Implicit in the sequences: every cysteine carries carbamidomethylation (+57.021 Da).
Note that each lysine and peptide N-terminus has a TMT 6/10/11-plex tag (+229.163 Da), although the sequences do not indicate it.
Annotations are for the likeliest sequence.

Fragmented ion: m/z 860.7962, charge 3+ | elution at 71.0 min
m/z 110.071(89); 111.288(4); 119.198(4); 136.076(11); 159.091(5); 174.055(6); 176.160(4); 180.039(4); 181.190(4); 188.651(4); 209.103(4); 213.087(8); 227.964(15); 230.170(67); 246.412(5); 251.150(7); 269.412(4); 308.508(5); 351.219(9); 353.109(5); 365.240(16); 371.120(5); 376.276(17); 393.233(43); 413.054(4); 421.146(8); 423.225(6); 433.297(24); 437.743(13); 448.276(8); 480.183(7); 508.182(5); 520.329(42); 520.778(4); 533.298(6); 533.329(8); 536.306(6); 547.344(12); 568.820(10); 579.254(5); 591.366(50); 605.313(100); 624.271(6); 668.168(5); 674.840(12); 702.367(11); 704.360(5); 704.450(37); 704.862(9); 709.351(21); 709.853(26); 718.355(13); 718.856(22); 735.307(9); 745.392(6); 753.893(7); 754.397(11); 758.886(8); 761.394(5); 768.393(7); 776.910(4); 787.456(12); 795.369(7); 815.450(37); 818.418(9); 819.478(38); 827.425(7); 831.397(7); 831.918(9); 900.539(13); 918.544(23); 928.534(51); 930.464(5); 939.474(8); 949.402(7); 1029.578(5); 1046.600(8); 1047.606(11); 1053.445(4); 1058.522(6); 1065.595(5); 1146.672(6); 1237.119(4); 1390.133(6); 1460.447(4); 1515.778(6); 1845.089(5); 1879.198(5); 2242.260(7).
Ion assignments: y1 376.276, y2 433.297, y3 520.329, y4 591.366, y5 704.450, y6 819.478, y7 918.544, y8 1046.600, y13 1515.778, b1 393.233, b3 605.313, b4 702.367, b5 815.450, b6 928.534, b7 1065.595, b7(2+) 533.298, b8(2+) 568.820, b10(2+) 674.840, b11(2+) 718.355, b13(2+) 831.918, y7-H2O 900.539, y8-NH3 1029.578, y14-NH3(2+) 818.418, b11-H2O(2+) 709.351, b12-H2O(2+) 758.886, a1 365.240, a5 787.456, int HA 209.103, int PD 213.087, int IH 251.150, int AN(-nh3)DS 371.120, int HAN(-nh3)D 421.146, int PDPL 423.225, int PDPLI 536.306, imm H 110.071, imm Y 136.076, cleaved tag 230.170, b11-H2O(2+) M+1 709.853, b11(2+) M+1 718.856
Call: YPDPLIHAN(-nh3)DSVQVDIASGK
Match probability: 75%
Alternatives: none in contention
Measured neutral mass: 2579.367 Da

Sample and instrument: The biological material was derived from Drosophila melanogaster. Conditions of this sample: material: embryos; time: 18-24 h after egg laying; extract: anti-HA immunoprecipitation; mixed conditions: BRWD3-HA IP and Oregon-R control IP, 3 replicates each. The proteins had been digested by trypsin. Note that the data were acquired on Orbitrap Fusion with HCD fragmentation.